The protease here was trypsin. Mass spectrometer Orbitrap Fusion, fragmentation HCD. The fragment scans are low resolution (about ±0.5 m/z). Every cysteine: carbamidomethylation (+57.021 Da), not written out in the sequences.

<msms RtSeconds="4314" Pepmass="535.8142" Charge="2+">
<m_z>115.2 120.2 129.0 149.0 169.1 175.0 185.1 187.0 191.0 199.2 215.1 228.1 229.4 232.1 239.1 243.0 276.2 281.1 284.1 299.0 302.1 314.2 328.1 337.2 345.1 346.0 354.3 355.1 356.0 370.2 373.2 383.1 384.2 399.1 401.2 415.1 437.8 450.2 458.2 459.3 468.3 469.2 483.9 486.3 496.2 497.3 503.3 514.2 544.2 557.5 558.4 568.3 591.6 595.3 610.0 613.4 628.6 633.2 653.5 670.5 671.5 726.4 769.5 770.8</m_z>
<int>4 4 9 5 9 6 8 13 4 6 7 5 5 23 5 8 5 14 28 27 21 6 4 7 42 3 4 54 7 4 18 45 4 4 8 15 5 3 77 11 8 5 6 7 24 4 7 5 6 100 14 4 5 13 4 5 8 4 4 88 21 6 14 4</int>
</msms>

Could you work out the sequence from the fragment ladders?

The precursor has m/z 535.8142 and charge 2+, which gives a neutral mass of 1069.614 Da.

y series | from C-terminus | start H2O + H+ (19.018):
y1 175.0: +156.0 = R
y2 232.1: +57.1 = G
y3 345.1: +113.0 = L/I
y4 458.2: +113.1 = L/I
y5 557.5: +99.3 = V
y6 670.5: +113.0 = L/I
y7 769.5: +99.0 = V
From the final y ion to the whole peptide (MH+): 301.1 = possibly D + W (order not shown)

b ladder, starting at 1.007 for a proton, read from the N-terminus:
b? 187.0: +186.0 = possibly W, or A + D, or E + G, or S + V (order not shown)
b? 302.1: +115.1 = D
b? 401.2: +99.1 = V
b? 514.2: +113.0 = L/I
b? 613.4: +99.2 = V
b? 726.4: +113.0 = L/I
(MH+ - H2O) less the final b ion: 326.2 = a mass that would fit Y + Y

What the steps support is <gap 186.0>DVLVLLGR; they leave the rest open. Any L could be I.

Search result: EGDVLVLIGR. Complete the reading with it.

The gap of 186.0 is EG, calculated 186.064.
The peptide's calculated mass is 1069.613 Da.

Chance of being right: 0.99
Peak labels: y5+ (557.5); y6+ (670.5); y4+ (458.2); b4-H2O+ (383.1); y3+ (345.1); b3-H2O+ (284.1); b5-H2O+ (496.2); y2+ (232.1); b3+ (302.1); y6+ M+1 (671.5); a4+ (373.2); y7+ (769.5); y5+ M+1 (558.4); b2+ (187.0); b6-H2O+ (595.3); y4+ M+1 (459.3); b2-H2O+ (169.1); b4+ (401.2); y2-NH3+ (215.1); b7+ (726.4); y1+ (175.0); b6+ (613.4); b5+ (514.2); b4-H2O+ M+1 (384.2); b5-H2O+ M+1 (497.3); y6-NH3+ (653.5)